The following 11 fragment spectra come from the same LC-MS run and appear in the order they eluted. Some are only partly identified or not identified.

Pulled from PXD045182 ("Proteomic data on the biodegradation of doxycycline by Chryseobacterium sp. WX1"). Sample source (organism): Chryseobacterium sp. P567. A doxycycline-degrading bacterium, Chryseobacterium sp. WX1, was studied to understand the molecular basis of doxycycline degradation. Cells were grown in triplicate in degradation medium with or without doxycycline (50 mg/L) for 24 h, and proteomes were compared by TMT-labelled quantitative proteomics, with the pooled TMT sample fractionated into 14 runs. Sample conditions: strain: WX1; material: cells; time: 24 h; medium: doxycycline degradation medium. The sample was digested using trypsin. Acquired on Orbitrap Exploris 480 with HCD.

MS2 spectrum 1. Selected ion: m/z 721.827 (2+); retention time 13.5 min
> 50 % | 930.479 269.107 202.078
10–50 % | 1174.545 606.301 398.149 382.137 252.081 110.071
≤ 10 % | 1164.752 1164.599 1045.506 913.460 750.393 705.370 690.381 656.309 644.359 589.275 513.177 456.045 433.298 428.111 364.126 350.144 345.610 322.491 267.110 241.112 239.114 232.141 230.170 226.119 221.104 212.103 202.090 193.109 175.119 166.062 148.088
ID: MHEDPQVPNYGR (high, 99%)
Fragment assignments: 175.12 [y1] | 232.14 [y2] | 606.30 [y5] | 705.37 [y6] | 930.48 [y8] | 1045.51 [y9] | 1174.55 [y10] | 656.31 [y11++] | 269.11 [b2] | 398.15 [b3] | 513.18 [b4] | 589.28 [y5-NH3] | 913.46 [y8-NH3] | 241.11 [a2] | 212.10 [internal PN] | 226.12 [internal PQ] | 239.11 [internal HE-CO] | 267.11 [internal HE] | 364.13 [internal HED-H2O] | 382.14 [internal HED] | 110.07 [imm H]

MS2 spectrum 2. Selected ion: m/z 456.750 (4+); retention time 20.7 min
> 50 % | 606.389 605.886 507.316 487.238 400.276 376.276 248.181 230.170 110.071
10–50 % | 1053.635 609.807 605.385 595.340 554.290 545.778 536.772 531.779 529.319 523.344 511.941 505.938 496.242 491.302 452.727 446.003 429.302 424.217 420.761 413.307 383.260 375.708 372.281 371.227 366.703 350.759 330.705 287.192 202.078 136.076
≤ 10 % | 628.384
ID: (tmt)-DLHHN(deam)GSVQVMK(tmt) (high, 99%)
Fragment assignments: 376.28 [y1] | 507.32 [y2] | 606.39 [y3] | 595.34 [b3] | 366.70 [b4++] | 424.22 [b5++] | 452.73 [b6++] | 496.24 [b7++] | 545.78 [b8++] | 609.81 [b9++] | 487.24 [b7-H2O++] | 536.77 [b8-H2O++] | 110.07 [imm H] | 230.17 [intact tag]

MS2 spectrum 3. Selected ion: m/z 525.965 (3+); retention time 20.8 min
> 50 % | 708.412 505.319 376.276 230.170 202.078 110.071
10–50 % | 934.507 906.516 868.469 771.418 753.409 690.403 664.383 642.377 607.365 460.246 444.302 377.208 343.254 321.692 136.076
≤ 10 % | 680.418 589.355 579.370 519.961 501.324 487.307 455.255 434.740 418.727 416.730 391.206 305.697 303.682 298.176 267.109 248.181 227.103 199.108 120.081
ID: (tmt)-LTYTPEHEK(tmt) (high, 99%)
Fragment assignments: 376.28 [y1] | 505.32 [y2] | 642.38 [y3] | 321.69 [y3++] | 771.42 [y4] | 868.47 [y5] | 434.74 [y5++] | 343.25 [b1] | 444.30 [b2] | 607.37 [b3] | 708.41 [b4] | 934.51 [b6] | 487.31 [y2-H2O] | 753.41 [y4-H2O] | 377.21 [y4-H2O++] | 589.36 [b3-H2O] | 690.40 [b4-H2O] | 579.37 [a3] | 680.42 [a4] | 906.52 [a6] | 519.96 [p-H2O+++] | 199.11 [internal TP] | 227.10 [internal PE] | 267.11 [internal EH] | 110.07 [imm H] | 136.08 [imm Y] | 230.17 [intact tag]

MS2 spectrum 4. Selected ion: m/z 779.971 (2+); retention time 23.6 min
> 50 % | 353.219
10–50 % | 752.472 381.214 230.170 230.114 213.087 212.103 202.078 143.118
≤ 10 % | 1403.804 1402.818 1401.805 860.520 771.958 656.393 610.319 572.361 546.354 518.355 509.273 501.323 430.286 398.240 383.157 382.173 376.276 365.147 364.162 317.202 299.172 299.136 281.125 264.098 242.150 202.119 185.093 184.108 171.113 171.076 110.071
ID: (tmt)-SIAAQGGINAAK(tmt) (medium, 70%)
Fragment assignments: 376.28 [y1] | 518.36 [y3] | 317.20 [b1] | 430.29 [b2] | 501.32 [b3] | 572.36 [b4] | 230.17 [intact tag]

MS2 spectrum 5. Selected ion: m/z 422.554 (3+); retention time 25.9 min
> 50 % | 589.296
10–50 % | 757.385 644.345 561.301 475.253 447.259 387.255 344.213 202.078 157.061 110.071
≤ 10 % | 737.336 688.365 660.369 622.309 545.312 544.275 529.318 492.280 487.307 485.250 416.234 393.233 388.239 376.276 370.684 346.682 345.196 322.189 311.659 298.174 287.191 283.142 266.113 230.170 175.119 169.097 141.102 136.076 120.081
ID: (tmt)-N(deam)AIDHYFR (fairly high, 90%)
Fragment assignments: 175.12 [y1] | 322.19 [y2] | 485.25 [y3] | 622.31 [y4] | 311.66 [y4++] | 737.34 [y5] | 345.20 [b1] | 416.23 [b2] | 529.32 [b3] | 644.35 [b4] | 388.24 [a2] | 110.07 [imm H] | 120.08 [imm F] | 136.08 [imm Y] | 230.17 [intact tag]

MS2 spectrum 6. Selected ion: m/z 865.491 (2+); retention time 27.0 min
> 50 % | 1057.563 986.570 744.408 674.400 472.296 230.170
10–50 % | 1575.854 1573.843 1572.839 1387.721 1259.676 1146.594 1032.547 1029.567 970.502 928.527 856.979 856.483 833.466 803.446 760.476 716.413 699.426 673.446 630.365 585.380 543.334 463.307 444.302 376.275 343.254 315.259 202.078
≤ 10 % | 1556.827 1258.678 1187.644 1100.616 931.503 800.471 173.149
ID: (tmt)-LEASNPESPISK(tmt) (high, 99%)
Fragment assignments: 376.28 [y1] | 463.31 [y2] | 673.45 [y4] | 760.48 [y5] | 986.57 [y7] | 1100.62 [y8] | 1187.64 [y9] | 1258.68 [y10] | 1387.72 [y11] | 343.25 [b1] | 472.30 [b2] | 543.33 [b3] | 630.37 [b4] | 744.41 [b5] | 970.50 [b7] | 315.26 [a1] | 444.30 [a2] | 716.41 [a5] | 856.48 [p-H2O++] | 856.98 [p-NH3++] | 230.17 [intact tag] | 1259.68 [y10 isotope]

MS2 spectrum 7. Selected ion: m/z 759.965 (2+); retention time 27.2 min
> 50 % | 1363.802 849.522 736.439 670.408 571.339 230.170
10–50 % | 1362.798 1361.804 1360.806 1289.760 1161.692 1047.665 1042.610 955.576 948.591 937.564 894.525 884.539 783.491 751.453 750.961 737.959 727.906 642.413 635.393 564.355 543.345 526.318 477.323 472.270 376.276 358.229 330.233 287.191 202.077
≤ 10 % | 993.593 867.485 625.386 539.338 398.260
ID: (tmt)-GANVVLTASTK(tmt) (high, 99%)
Fragment assignments: 376.28 [y1] | 477.32 [y2] | 564.36 [y3] | 635.39 [y4] | 736.44 [y5] | 849.52 [y6] | 948.59 [y7] | 1047.67 [y8] | 1161.69 [y9] | 287.19 [b1] | 358.23 [b2] | 472.27 [b3] | 571.34 [b4] | 670.41 [b5] | 783.49 [b6] | 884.54 [b7] | 955.58 [b8] | 1042.61 [b9] | 937.56 [b8-H2O] | 330.23 [a2] | 543.35 [a4] | 642.41 [a5] | 750.96 [p-H2O++] | 751.45 [p-NH3++] | 230.17 [intact tag]

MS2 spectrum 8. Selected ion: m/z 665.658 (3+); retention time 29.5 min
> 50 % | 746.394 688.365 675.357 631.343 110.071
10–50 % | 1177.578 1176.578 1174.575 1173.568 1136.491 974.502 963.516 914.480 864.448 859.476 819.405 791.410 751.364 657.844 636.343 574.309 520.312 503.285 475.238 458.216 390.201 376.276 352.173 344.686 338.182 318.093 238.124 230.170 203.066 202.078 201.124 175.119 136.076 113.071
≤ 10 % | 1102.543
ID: (tmt)-C(cam)LQGMSDDLATVHYR (high, 99%)
Fragment assignments: 175.12 [y1] | 338.18 [y2] | 475.24 [y3] | 238.12 [y3++] | 574.31 [y4] | 675.36 [y5] | 746.39 [y6] | 859.48 [y7] | 974.50 [y8] | 390.20 [b1] | 503.29 [b2] | 631.34 [b3] | 688.37 [b4] | 819.41 [b5] | 1136.49 [b8] | 458.22 [y3-NH3] | 791.41 [a5] | 201.12 [internal TV] | 203.07 [internal SD] | 318.09 [internal SDD] | 110.07 [imm H] | 136.08 [imm Y] | 230.17 [intact tag]

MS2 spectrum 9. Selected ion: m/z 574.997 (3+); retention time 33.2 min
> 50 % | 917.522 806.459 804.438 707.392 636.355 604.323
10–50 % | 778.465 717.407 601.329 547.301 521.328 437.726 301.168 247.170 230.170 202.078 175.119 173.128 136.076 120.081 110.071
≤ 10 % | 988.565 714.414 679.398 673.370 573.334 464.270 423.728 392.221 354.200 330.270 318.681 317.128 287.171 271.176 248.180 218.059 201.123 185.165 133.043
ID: K(tmt)YDAVISIGC(cam)VIR (high, 98%)
Fragment assignments: 175.12 [y1] | 547.30 [y4] | 604.32 [y5] | 717.41 [y6] | 804.44 [y7] | 917.52 [y8] | 521.33 [b2] | 636.36 [b3] | 318.68 [b3++] | 707.39 [b4] | 354.20 [b4++] | 806.46 [b5] | 271.18 [y2-NH3] | 988.57 [b7-H2O] | 330.27 [a1] | 679.40 [a4] | 778.47 [a5] | 173.13 [internal IS-CO] | 201.12 [internal IS] | 218.06 [internal GC(cam)] | 317.13 [internal GC(cam)V] | 133.04 [imm C(cam)] | 136.08 [imm Y] | 230.17 [intact tag]

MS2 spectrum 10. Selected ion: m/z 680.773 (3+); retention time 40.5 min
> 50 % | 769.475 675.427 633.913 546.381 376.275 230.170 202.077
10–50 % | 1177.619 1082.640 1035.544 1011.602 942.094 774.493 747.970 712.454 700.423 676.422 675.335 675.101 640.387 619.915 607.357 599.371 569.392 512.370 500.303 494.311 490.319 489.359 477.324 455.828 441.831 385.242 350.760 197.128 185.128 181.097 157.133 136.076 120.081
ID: unknown

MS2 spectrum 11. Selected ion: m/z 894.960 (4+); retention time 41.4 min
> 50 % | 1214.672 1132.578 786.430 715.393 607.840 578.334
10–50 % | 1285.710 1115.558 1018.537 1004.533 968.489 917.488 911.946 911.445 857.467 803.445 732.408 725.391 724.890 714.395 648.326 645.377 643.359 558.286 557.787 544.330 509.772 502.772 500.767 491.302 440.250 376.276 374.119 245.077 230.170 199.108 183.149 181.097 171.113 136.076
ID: (tmt)-SNLTSANTNPTLQALDEEYAPIFAAHSDK(tmt) (high, 99%)
Fragment assignments: 376.28 [y1] | 491.30 [y2] | 578.33 [y3] | 715.39 [y4] | 786.43 [y5] | 857.47 [y6] | 1004.53 [y7] | 502.77 [y7++] | 1214.67 [y9] | 607.84 [y9++] | 1285.71 [y10] | 643.36 [y10++] | 724.89 [y11++] | 911.45 [y14++] | 544.33 [b3] | 645.38 [b4] | 732.41 [b5] | 803.45 [b6] | 917.49 [b7] | 1018.54 [b8] | 1132.58 [b9] | 714.40 [b5-H2O] | 1115.56 [b9-NH3] | 171.11 [internal PT-CO] | 181.10 [internal PT-H2O] | 199.11 [internal PT] | 245.08 [internal DE] | 374.12 [internal DEE] | 440.25 [internal PTLQ] | 136.08 [imm Y] | 230.17 [intact tag] | 725.39 [y11++ isotope] | 911.95 [y14++ isotope]